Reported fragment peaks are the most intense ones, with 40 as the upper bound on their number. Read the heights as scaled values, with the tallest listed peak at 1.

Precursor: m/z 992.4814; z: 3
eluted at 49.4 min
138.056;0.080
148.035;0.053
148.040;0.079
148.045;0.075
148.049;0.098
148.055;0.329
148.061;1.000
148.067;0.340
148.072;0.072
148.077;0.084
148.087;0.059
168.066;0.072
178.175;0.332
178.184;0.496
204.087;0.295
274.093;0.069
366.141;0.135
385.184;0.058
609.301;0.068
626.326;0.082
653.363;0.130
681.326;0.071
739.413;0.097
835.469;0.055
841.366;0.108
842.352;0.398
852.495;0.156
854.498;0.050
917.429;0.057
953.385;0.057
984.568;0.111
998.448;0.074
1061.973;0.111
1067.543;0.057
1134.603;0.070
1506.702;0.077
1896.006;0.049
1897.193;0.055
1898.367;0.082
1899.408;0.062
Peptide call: QQQQLLIQQQQQQQQQQPQQN[+0.9840]HMS selected as M+1
Estimated confidence: 0.45
Close rivals: something else - 0.55
Neutral mass: 2974.422 Da (M+1 peak)
Peak labels: {"385.18": "b3", "609.30": "b5-NH3", "626.33": "b5", "739.41": "b6", "835.47": "b7-NH3", "842.35": "y7", "852.50": "b7", "953.39": "y8-NH3", "1061.97": "y17 2+"}

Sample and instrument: Conditions of this sample: organism: Mus musculus; material: brain; treatment: fucosidase. The proteins had been digested by trypsin. The peptide ions were fragmented by HCD; the mass spectrometer was Orbitrap Fusion Lumos.